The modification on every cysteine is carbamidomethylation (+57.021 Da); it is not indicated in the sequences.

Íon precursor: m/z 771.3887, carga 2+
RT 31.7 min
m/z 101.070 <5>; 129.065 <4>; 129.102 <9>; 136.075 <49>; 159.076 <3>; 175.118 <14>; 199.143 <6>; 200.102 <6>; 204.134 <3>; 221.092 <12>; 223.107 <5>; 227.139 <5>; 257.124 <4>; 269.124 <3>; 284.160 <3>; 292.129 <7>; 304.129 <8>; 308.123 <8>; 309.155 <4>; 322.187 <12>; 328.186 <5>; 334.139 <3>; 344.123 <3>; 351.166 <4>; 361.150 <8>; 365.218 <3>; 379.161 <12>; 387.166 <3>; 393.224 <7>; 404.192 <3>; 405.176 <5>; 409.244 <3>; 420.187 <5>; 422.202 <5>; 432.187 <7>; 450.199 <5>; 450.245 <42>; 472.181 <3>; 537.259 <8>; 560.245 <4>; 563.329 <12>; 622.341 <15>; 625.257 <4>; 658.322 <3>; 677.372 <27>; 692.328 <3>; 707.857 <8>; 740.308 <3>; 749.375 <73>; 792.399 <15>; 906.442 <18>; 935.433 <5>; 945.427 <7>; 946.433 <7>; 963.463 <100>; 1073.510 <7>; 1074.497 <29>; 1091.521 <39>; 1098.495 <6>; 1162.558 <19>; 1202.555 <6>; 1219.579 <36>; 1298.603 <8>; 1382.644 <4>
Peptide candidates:
1) [+26.0157]-TVTVYSQDGSFRR 35%
Neutral mass: 1540.763 Da
Assignments:
m/z 101.07: Imm-Q
m/z 136.08: Imm-Y
m/z 175.12: y1+
m/z 199.14: a2+
m/z 227.14: b2+
m/z 328.19: b3+
m/z 409.24: b4-H2O+
m/z 622.34: y5+
m/z 658.32: y11++
m/z 707.86: y12++
m/z 935.43: y8-NH3+
m/z 1098.50: y9-NH3+
m/z 1298.60: y11-NH3+

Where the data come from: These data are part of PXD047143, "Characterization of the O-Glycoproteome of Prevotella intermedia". Taxon: Prevotella intermedia ATCC 25611 = DSM 20706. Sample conditions: strain: ATCC 25611. Peptides were produced with trypsin as the protease. Data acquired on Orbitrap Fusion Lumos.